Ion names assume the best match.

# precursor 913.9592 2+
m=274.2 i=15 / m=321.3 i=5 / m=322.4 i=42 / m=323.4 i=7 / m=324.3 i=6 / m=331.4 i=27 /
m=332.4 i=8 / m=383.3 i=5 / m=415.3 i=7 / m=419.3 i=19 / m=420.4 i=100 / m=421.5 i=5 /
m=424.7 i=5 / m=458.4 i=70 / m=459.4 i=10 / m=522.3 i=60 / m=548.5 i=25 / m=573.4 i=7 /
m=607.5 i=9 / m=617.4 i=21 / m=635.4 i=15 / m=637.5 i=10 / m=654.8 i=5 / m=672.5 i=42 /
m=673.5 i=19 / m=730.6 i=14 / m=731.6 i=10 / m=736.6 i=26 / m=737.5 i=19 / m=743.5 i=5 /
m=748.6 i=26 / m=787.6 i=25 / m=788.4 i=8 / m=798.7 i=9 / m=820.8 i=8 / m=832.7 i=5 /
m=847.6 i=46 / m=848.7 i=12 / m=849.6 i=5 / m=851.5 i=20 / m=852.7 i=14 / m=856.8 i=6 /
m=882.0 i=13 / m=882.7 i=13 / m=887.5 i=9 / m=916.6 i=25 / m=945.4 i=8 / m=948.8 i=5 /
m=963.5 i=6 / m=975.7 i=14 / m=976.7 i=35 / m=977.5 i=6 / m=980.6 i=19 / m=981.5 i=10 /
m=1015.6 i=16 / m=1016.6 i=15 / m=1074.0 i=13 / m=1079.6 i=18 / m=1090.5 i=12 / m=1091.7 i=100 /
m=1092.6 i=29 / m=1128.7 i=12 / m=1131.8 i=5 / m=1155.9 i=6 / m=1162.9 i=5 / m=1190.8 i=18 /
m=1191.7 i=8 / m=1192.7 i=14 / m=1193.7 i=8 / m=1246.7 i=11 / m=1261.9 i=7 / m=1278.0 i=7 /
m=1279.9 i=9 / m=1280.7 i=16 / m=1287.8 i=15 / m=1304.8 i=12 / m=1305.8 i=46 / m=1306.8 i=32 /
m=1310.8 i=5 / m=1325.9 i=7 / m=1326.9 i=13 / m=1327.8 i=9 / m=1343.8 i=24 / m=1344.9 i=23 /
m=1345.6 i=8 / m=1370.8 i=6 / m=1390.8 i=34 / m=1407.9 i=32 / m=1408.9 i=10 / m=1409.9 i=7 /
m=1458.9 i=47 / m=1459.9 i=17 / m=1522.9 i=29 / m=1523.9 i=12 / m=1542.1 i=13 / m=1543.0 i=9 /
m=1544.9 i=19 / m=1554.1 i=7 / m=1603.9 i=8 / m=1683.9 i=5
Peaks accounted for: 274.2 = y(2); 420.4 = b(1); 522.3 = y(4); 548.5 = b(2); 607.5 = a(3); 617.4 = b(3)-H2O; 635.4 = b(3); 637.5 = y(5); 730.6 = b(4)-H2O; 736.6 = y(6); 748.6 = b(4); 847.6 = b(5); 848.7 = b(5) 13C; 851.5 = y(7); 852.7 = y(7) 13C; 963.5 = y(8)-NH3; 976.7 = b(6); 977.5 = b(6) 13C; 980.6 = y(8); 981.5 = y(8) 13C; 1079.6 = y(9); 1091.7 = b(7); 1092.6 = b(7) 13C; 1190.8 = b(8); 1191.7 = b(8) 13C; 1192.7 = y(10); 1193.7 = y(10) 13C; 1261.9 = y(11)-H2O; 1279.9 = y(11); 1287.8 = b(9)-H2O; 1305.8 = b(9); 1306.8 = b(9) 13C; 1390.8 = y(12)-NH3; 1407.9 = y(12); 1408.9 = y(12) 13C
Plausible peptides:
  [iTRAQ8plex]-DQSLVEDVDTM[Oxidation]VR, 0.99
Mods: an iTRAQ 8-plex tag on the N-terminus and oxidation on M11
Molecular formula: C68[13C]7H127N20[15N]O29S
Mass error: +0.2 ppm
Share of listed intensity explained: 50%
Cleavages seen: 10 of 12

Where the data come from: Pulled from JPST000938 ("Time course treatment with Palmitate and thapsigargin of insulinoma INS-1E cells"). Organism of origin: Rattus rattus. Sample conditions: material: INS-1E insulinoma cells; strain: INS-1E. Peptides were generated by digestion with trypsin. Instrument = LTQ Orbitrap Velos; fragmentation = CID. Low-resolution MS/MS; allow 0.5 m/z on fragment masses.